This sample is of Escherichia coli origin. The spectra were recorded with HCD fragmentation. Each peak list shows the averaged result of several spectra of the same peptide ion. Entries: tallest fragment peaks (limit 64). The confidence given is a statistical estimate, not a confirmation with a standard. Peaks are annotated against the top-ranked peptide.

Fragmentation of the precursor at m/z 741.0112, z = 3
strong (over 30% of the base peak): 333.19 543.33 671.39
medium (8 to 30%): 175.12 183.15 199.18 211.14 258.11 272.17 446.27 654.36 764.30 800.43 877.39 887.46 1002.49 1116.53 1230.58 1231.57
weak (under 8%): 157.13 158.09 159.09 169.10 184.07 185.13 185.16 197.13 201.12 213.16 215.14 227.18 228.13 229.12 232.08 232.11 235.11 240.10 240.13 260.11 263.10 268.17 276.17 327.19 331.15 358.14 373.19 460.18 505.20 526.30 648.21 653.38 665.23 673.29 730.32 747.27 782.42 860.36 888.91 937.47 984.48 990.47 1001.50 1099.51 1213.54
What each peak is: 175.12 -> y1 | 276.17 -> y2 | 333.19 -> y3 | 446.27 -> y4 | 543.33 -> y5 | 272.17 -> y5++ | 671.39 -> y6 | 800.43 -> y7 | 887.46 -> y8 | 1002.49 -> y9 | 1116.53 -> y10 | 1231.57 -> y11 | 263.10 -> b2 | 505.20 -> b5 | 665.23 -> b6 | 764.30 -> b7 | 877.39 -> b8 | 990.47 -> b9 | 158.09 -> y1-NH3 | 526.30 -> y5-NH3 | 653.38 -> y6-H2O | 654.36 -> y6-NH3 | 327.19 -> y6-H2O++ | 782.42 -> y7-H2O | 984.48 -> y9-H2O | 1213.54 -> y11-H2O | 648.21 -> b6-NH3 | 747.27 -> b7-NH3 | 860.36 -> b8-NH3 | 235.11 -> a2 | 183.15 -> internal-PI-CO | 185.16 -> internal-VL-CO | 199.18 -> internal-LL-CO | 201.12 -> internal-LN(deam)-CO | 211.14 -> internal-PI | 213.16 -> internal-VL | 227.18 -> internal-LL | 229.12 -> internal-LN(deam) | 232.08 -> internal-AC(cam) | 232.11 -> internal-C(cam)V-CO | 240.10 -> internal-EQ-H2O | 258.11 -> internal-EQ | 260.11 -> internal-C(cam)V | 268.17 -> internal-PIG | 331.15 -> internal-AC(cam)V | 358.14 -> internal-DGNA | 373.19 -> internal-C(cam)VL
Best candidate: FDGNAC(cam)VLLN(deam)NN(deam)SEQPIGTR (60%); FDGNAC(cam)VLLN(deam)N(deam)NSEQPIGTR (35%); FDGNAC(cam)VLLNN(deam)N(deam)SEQPIGTR (5%)
Source protein: Large ribosomal subunit protein uL14 (rplN, P0ADY3)
Protein positions: 79-98
Protein's organism: Escherichia coli